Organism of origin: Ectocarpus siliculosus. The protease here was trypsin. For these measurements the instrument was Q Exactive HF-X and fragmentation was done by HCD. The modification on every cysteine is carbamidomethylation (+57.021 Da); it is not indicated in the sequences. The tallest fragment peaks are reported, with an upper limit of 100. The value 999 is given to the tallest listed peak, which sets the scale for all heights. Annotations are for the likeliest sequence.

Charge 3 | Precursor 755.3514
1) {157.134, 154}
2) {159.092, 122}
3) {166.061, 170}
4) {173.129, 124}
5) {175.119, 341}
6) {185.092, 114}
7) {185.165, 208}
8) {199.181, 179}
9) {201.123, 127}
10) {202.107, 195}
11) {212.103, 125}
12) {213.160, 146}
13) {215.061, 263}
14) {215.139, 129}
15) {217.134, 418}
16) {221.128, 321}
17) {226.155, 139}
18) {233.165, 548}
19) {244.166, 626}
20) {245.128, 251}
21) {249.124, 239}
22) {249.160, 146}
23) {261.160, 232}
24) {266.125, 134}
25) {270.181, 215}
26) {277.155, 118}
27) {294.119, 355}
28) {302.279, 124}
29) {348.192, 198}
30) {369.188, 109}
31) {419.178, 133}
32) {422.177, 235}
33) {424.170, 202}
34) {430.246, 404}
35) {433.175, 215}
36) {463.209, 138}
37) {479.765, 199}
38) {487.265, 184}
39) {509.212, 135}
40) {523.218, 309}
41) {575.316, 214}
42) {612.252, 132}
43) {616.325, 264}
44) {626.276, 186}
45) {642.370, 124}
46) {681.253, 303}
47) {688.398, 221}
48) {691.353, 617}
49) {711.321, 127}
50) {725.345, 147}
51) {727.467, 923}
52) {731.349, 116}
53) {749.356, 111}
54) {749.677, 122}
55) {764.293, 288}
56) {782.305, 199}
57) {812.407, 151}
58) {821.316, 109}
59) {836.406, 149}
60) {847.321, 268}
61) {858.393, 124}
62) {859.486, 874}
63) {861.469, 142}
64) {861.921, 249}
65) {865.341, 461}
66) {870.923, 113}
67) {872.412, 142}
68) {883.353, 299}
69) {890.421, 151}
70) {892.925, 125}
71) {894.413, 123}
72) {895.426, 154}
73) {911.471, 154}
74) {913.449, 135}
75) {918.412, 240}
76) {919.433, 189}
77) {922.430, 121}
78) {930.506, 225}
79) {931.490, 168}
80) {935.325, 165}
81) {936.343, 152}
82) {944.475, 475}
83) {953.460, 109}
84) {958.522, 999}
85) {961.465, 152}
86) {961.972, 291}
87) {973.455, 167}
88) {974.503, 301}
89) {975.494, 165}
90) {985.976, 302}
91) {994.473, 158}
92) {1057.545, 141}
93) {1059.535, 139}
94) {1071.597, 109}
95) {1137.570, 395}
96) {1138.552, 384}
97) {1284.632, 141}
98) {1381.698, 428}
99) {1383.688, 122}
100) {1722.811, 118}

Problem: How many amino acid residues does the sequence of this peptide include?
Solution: It contains 19 residues.

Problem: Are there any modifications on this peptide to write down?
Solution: Yes (formylation on the N-terminus).

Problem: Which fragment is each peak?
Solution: 244.166 is y2, 430.246 is y3, 487.265 is y4, 859.486 is y7, 974.503 is y8, 1137.570 is y9, 1284.632 is y10, 1381.698 is y11, 691.353 is y11^2, 985.976 is y17^2, 166.061 is b1, 294.119 is b2, 422.177 is b3, 509.212 is b4, 681.253 is b6, 782.305 is b7, 883.353 is b8, 226.155 is y2-18, 764.293 is b7-18, 865.341 is b8-18, 433.175 is b8-18^2, 266.125 is a2, 749.356 is prec-18^3, 749.677 is prec-17^3, 523.218 is int PFYD, 616.325 is int PFKGW, 159.092 is Imm-W

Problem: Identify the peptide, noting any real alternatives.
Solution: (+27.99)-HQQSGDTTPFYDPFKGWPK (high)

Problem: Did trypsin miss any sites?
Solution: Yes, 1: after K15.